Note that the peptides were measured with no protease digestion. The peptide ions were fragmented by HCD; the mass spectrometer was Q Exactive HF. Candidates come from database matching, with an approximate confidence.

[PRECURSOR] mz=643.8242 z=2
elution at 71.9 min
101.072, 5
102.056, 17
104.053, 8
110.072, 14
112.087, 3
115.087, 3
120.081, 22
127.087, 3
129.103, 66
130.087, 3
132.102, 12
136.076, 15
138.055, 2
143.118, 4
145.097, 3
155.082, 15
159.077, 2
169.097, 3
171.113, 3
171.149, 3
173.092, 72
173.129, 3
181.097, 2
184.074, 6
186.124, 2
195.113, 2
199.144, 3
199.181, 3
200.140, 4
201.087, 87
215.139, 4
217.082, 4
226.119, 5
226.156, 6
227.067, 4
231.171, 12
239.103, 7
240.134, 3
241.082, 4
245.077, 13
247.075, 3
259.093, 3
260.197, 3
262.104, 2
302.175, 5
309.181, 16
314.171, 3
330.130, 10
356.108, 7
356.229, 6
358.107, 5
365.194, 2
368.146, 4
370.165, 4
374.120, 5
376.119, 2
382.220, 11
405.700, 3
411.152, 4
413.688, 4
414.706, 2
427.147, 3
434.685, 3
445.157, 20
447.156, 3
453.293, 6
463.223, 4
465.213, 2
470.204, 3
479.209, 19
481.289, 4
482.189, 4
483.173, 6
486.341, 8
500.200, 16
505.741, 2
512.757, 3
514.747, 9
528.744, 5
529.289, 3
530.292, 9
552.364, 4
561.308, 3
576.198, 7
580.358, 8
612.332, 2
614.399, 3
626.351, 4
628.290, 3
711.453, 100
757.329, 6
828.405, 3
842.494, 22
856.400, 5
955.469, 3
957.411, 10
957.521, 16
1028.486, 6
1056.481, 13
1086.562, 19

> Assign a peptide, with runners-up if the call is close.
AEEDMPQRVVL
Reliability: secure, 99%

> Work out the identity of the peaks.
[(132.10, "y1"), (231.17, "y2"), (486.34, "y4"), (614.40, "y5"), (711.45, "y6"), (356.23, "y6(2+)"), (842.49, "y7"), (957.52, "y8"), (1086.56, "y9"), (201.09, "b2"), (330.13, "b3"), (445.16, "b4"), (576.20, "b5"), (957.41, "b8"), (479.21, "b8(2+)"), (1056.48, "b9"), (528.74, "b9(2+)"), (427.15, "b4-H2O"), (470.20, "b8-H2O(2+)"), (173.09, "a2"), (1028.49, "a9"), (171.15, "internal-VV-CO"), (199.14, "internal-VV"), (217.08, "internal-ED-CO"), (226.12, "internal-PQ"), (227.07, "internal-ED-H2O"), (241.08, "internal-EE-H2O"), (245.08, "internal-ED"), (247.08, "internal-DM"), (259.09, "internal-EE"), (356.11, "internal-EED-H2O"), (358.11, "internal-EDM-H2O"), (374.12, "internal-EED"), (376.12, "internal-EDM"), (382.22, "internal-PQR"), (481.29, "internal-PQRV"), (580.36, "internal-PQRVV"), (101.07, "Q immonium"), (102.06, "E immonium"), (104.05, "M immonium"), (112.09, "R-NH3 immonium")]

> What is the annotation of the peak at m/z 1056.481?
m/z 1056.481: b9, the first 9 residues (AEEDMPQRV), charge 1+.

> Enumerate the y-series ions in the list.
y1, y2, y4, y5, y6, y7, y8 and y9.